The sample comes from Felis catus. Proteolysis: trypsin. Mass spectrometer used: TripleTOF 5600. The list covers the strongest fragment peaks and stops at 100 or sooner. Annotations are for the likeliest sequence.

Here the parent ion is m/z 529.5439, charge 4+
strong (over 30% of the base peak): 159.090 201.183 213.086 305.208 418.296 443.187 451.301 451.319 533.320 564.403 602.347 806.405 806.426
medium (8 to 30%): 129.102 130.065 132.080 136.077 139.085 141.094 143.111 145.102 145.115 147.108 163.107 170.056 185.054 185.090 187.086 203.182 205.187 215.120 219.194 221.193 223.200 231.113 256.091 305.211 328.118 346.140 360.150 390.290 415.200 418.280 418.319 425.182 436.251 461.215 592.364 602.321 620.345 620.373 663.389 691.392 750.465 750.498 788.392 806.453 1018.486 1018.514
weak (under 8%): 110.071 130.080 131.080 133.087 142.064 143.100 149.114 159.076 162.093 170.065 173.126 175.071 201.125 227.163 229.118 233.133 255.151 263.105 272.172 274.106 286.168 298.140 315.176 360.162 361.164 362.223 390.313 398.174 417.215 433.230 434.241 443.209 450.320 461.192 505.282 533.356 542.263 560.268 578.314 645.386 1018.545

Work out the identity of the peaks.
159.090	Imm-W
451.319	y1
533.320	b2
418.296	b1
806.426	b5
564.403	y2
602.347	b3-H2O
620.345	b3
305.211	intact tag
1018.486	b7
691.392	b4
592.364	a3
560.268	internal PDFTV

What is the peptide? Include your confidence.
(itraq8)-LDSADPDFTVWIK(itraq8) (0.99)